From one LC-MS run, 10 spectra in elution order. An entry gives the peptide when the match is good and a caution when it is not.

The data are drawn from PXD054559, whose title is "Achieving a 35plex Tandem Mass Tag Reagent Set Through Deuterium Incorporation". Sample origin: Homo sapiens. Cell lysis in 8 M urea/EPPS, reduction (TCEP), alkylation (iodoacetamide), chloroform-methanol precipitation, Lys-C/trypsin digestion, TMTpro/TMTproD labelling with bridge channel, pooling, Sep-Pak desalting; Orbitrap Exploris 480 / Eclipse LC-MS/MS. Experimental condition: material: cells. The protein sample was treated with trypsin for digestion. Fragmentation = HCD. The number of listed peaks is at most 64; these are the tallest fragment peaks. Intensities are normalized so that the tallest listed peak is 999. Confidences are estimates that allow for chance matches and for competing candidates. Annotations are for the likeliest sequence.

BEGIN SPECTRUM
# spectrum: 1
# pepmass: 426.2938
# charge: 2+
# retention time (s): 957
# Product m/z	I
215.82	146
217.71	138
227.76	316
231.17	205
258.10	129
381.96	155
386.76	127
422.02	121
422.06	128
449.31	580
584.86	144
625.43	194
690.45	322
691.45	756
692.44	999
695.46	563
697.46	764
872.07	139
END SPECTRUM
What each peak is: none made
Shortlist: not identified

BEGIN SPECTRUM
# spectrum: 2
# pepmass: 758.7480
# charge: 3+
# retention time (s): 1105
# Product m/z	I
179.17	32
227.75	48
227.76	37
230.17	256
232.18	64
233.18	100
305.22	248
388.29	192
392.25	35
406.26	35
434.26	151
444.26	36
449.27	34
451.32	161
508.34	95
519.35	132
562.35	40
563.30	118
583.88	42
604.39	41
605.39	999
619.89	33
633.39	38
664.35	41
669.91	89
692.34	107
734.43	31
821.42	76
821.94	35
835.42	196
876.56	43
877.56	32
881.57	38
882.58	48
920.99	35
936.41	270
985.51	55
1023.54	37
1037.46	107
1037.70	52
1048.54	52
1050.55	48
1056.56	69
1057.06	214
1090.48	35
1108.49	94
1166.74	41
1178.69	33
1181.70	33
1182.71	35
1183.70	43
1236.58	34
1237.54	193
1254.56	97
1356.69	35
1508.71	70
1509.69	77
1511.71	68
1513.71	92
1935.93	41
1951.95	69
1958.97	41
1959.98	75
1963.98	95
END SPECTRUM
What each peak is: 305.22 whole tag, 406.26 a1, 434.26 b1, 451.32 y1, 508.34 y2, 519.35 y4²⁺, 562.35 EK(tmtpro) internal, 563.30 b2, 583.88 y5²⁺, 605.39 y3, 633.39 AEK(tmtpro) internal, 664.35 a3, 669.91 y7²⁺, 692.34 b3, 734.43 TAEK(tmtpro) internal, 835.42 b9²⁺, 920.99 y11²⁺, 936.41 b5, 1037.46 b6, 1037.70 y4, 1090.48 b7-H2O, 1108.49 b7, 1166.74 y5, 1237.54 b8
Shortlist: {"(tmtpro)-EEEEDTAEK(tmtpro)PGK(tmtpro)": "99%"}
PTMs: a TMTpro tag on the N-terminus, a TMTpro tag on K9 and a TMTpro tag on K12; Formula: C79[13C]21H163N17[15N]6O35; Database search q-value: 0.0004

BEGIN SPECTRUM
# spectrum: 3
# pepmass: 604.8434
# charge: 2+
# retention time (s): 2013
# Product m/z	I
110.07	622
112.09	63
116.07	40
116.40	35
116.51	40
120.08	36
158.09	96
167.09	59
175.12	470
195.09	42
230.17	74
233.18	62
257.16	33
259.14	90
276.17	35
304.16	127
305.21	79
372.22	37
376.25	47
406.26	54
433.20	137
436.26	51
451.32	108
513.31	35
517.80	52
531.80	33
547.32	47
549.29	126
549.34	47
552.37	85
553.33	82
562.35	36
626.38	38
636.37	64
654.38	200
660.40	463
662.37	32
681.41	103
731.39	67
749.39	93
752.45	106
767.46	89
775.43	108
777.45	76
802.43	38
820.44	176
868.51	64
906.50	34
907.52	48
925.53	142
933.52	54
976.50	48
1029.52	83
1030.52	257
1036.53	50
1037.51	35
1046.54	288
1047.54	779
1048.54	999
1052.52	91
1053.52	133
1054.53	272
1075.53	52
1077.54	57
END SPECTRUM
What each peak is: 112.09 imm R-NH3, 158.09 y1-NH3, 175.12 y1, 259.14 y2-NH3, 276.17 y2, 305.21 whole tag, 372.22 y3-NH3, 406.26 a1, 547.32 y5, 549.29 b2, 660.40 y6, 662.37 b3, 731.39 b4-H2O, 749.39 b4, 775.43 y7, 802.43 b5-H2O, 820.44 b5, 933.52 b6
Shortlist: {"(tmtpro)-EDLSALTR": "98%"}
PTMs: a TMTpro tag on the N-terminus; Formula: C45[13C]7H90N12[15N]2O18; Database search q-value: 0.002

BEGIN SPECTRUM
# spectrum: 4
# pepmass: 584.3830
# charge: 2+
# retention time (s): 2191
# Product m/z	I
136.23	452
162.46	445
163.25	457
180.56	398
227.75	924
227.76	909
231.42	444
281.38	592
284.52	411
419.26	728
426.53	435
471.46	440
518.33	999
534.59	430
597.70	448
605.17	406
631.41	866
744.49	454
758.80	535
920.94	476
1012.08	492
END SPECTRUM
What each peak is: none made
Shortlist: not identified

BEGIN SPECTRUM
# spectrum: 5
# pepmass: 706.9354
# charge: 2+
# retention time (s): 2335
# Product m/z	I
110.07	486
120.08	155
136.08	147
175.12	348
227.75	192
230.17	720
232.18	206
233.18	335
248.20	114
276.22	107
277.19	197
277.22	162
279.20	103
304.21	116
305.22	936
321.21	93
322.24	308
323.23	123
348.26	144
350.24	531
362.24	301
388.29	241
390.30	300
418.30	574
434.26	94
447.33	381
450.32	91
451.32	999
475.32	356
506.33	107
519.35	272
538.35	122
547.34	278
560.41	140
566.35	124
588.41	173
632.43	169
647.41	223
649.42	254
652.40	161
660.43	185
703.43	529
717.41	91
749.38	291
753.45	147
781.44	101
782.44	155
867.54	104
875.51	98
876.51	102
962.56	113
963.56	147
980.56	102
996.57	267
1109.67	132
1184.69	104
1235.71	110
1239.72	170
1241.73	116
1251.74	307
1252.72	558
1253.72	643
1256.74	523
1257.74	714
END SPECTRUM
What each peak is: 305.22 whole tag, 390.30 a1, 418.30 b1, 451.32 y1, 519.35 a2, 538.35 y2, 547.34 b2, 632.43 a3, 652.40 y3, 660.43 b3, 753.45 y4, 875.51 b5, 876.51 b5 isotope, 962.56 b6
Shortlist: {"(tmtpro)-LELTNSK(tmtpro)": "75%", "(tmtpro)-LEITNSK(tmtpro)": "5%", "another sequence or form": "20%"}
The I/L forms fit the peaks equally well.

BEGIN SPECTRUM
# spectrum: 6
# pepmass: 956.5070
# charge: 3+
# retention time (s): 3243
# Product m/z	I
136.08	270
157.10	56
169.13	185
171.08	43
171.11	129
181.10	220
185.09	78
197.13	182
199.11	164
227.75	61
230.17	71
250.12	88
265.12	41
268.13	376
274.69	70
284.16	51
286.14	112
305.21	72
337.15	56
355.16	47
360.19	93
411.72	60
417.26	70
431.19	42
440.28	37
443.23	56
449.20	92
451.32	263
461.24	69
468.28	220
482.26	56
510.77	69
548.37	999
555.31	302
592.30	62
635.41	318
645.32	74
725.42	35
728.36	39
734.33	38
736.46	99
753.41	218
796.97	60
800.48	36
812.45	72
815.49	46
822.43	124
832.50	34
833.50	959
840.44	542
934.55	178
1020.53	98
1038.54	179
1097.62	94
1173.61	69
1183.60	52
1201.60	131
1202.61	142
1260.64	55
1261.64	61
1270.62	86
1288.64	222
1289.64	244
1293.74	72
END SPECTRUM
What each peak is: none made
Shortlist: no confident match

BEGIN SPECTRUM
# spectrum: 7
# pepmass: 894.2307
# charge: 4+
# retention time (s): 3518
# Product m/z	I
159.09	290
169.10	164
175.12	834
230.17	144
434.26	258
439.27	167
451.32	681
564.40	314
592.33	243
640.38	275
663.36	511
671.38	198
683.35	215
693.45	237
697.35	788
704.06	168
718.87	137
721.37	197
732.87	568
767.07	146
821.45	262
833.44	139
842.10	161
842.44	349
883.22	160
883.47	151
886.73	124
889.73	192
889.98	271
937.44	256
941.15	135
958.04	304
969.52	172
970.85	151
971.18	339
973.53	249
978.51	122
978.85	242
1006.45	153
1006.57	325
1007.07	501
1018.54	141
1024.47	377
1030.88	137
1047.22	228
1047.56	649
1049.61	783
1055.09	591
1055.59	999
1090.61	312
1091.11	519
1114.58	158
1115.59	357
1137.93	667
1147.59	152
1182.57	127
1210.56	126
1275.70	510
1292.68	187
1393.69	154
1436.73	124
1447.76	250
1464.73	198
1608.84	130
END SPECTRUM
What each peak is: none made
Shortlist: unidentified

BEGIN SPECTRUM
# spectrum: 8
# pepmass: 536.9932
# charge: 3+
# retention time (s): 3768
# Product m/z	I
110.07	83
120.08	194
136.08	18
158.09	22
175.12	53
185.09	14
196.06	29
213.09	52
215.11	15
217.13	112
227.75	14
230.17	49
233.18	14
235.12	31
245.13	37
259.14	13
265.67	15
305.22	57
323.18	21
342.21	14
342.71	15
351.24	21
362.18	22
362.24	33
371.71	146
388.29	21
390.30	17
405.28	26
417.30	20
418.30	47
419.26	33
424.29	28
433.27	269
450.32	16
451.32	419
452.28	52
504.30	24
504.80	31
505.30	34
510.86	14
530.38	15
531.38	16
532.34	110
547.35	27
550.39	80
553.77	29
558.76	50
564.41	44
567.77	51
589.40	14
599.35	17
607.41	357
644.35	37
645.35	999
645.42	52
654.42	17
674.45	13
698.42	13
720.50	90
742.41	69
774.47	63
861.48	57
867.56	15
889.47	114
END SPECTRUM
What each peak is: 120.08 imm F, 185.09 PD-CO internal, 213.09 PD internal, 217.13 PF-CO internal, 245.13 PF internal, 305.22 whole tag, 362.24 b1, 405.28 a2, 433.27 b2, 451.32 y1, 550.39 y2, 589.40 y3-H2O, 607.41 y3, 645.35 b4, 720.50 y4, 742.41 b5, 861.48 a6, 867.56 y5, 889.47 b6
Shortlist: {"(tmtpro)-GAPDPFLGVK(tmtpro)": "99%"}
PTMs: a TMTpro tag on the N-terminus and a TMTpro tag on K10; Formula: C63[13C]14H123N13[15N]4O19; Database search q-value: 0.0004

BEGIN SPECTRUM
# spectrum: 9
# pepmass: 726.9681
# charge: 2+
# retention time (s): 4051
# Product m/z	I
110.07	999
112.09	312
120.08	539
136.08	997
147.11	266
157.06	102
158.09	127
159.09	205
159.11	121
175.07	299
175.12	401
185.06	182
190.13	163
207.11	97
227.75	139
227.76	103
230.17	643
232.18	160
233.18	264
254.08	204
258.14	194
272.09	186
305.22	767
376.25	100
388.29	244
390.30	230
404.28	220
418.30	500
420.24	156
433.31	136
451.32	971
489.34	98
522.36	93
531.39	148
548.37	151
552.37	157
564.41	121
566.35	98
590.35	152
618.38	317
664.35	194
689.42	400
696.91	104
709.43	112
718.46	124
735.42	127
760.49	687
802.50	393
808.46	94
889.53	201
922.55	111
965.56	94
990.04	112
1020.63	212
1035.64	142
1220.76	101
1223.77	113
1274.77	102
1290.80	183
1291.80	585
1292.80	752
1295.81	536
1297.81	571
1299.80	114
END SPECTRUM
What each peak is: none made
Shortlist: no reliable match

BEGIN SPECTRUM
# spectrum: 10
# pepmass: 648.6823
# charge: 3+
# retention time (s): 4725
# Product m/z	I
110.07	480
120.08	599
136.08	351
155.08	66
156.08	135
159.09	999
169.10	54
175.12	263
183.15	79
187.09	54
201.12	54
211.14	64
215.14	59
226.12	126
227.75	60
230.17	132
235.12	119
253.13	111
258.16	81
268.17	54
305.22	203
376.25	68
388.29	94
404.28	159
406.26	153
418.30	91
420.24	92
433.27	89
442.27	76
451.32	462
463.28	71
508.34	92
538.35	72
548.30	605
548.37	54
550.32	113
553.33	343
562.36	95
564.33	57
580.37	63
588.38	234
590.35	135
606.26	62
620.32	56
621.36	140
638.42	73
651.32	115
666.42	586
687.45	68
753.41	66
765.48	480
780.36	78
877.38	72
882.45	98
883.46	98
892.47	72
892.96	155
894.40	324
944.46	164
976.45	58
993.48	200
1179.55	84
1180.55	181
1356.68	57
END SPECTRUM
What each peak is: none made
Shortlist: no peptide assigned